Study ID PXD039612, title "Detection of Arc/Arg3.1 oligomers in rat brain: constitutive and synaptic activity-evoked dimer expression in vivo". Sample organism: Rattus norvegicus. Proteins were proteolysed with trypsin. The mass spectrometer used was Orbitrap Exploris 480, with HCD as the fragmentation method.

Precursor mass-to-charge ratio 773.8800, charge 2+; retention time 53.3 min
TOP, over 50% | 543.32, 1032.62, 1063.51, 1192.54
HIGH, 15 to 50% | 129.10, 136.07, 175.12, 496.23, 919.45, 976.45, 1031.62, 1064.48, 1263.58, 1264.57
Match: LGIAESGSC(pam)DPLGTR
Match probability: 35%
Alternatives: something unlisted, probability 65%
Observed mass: 1545.745 Da
Peak labels:
  175.12 y1
  543.32 y5
  976.45 y9
  1192.54 y11
  1263.58 y12
  1264.57 y12 13C